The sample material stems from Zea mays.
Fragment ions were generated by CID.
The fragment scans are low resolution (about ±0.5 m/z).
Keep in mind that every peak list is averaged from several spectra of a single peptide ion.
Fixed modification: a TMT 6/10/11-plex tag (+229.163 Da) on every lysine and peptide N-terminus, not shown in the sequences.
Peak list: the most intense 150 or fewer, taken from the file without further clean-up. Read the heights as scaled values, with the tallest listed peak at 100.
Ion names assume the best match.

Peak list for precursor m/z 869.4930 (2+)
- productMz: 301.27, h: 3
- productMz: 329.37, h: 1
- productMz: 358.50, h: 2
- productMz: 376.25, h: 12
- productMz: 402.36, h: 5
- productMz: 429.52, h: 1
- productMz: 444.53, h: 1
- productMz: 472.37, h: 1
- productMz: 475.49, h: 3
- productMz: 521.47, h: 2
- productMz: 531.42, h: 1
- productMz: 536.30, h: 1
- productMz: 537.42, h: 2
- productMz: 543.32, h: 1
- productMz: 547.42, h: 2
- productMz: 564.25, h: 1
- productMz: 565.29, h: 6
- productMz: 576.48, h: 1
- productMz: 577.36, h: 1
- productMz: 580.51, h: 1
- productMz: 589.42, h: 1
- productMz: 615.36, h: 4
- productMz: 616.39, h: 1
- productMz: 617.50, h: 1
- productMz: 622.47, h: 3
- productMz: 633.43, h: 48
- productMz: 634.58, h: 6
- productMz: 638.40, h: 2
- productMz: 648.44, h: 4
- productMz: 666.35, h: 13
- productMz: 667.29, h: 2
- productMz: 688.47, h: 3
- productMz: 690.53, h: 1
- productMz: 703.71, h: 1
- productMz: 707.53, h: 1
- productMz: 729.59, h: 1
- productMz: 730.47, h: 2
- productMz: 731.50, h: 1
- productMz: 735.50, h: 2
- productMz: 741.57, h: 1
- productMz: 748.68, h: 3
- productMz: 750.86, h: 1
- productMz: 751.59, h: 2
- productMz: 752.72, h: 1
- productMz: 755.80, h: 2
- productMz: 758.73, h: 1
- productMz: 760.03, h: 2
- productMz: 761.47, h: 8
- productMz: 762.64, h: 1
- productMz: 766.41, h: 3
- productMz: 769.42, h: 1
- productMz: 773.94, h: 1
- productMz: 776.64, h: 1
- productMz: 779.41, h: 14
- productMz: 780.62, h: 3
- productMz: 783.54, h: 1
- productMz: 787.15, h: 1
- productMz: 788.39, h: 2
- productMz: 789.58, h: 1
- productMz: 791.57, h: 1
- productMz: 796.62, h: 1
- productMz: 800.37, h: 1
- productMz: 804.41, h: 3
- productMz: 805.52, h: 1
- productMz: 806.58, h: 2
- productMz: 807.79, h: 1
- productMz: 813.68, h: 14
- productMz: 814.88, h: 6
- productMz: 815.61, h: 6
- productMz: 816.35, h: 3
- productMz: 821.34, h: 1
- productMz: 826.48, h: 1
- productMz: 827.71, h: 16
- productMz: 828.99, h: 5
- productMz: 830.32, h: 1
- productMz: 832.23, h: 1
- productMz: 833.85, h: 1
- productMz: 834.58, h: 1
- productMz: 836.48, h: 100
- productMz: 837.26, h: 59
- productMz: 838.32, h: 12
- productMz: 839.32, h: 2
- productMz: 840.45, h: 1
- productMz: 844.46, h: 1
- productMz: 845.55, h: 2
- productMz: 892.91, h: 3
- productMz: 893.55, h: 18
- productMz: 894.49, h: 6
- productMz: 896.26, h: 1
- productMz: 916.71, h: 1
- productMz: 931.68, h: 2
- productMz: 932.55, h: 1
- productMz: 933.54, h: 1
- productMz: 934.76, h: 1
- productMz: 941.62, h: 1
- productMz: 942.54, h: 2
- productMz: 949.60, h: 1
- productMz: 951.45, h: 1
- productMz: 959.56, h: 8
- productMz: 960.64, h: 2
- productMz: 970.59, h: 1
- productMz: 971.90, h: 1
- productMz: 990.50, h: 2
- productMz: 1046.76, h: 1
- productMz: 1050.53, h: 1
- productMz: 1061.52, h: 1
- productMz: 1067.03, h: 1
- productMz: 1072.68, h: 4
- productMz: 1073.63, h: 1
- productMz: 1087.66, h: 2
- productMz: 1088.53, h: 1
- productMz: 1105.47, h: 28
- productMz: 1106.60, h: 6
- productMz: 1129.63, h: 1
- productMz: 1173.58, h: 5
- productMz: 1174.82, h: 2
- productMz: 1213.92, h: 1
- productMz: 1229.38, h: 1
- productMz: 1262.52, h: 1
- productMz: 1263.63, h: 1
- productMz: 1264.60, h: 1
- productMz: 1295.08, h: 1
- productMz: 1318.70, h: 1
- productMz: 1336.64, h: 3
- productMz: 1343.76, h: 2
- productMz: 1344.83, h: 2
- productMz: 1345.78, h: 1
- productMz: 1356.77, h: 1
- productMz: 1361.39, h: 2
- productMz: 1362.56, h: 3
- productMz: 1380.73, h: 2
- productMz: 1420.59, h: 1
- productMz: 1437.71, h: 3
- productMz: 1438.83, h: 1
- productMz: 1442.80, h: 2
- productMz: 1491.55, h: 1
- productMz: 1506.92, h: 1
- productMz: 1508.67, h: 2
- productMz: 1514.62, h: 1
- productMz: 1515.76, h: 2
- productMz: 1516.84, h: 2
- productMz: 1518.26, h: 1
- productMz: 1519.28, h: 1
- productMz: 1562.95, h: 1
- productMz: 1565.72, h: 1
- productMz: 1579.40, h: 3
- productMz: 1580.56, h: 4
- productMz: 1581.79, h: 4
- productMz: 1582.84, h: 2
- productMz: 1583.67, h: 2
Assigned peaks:
| m/z | ion |
|---|---|
| 376.25 | y1+ +K |
| 633.43 | y4+ +GTV |
| 959.56 | y7+ +NPD |
| 1072.68 | y8+ +L |
| 1173.58 | y9+ +T |
| 1336.64 | y10+ +Y |
| 1437.71 | y11+ +T |
| 301.27 | b1+ +A |
| 402.36 | b2+ +T |
| 565.29 | b3+ +Y |
| 666.35 | b4+ +T |
| 779.41 | b5+ +L |
| 893.55 | b6+ +N |
| 990.50 | b7+ +P |
| 1105.47 | b8+ +D |
| 1362.56 | b11+ +GTV |
| 615.36 | y4-H2O+ |
| 547.42 | b3-H2O+ |
| 648.44 | b4-H2O+ |
| 761.47 | b5-H2O+ |
| 1087.66 | b8-H2O+ |
| 638.40 | a4+ |
| 634.58 | y4+ M+1 |
| 667.29 | b4+ M+1 |
| 762.64 | b5-H2O+ M+1 |
| 894.49 | b6+ M+1 |
| 960.64 | y7+ M+1 |
| 1073.63 | y8+ M+1 |
| 1106.60 | b8+ M+1 |
| 1438.83 | y11+ M+1 |
Best hit: ATYTLNPDGTVK (confidence 0.99)
Calculated mass: 1736.9714 Da; Backbone bonds with an ion: 9 of 11; Order not fixed by the main ion series: G9-V11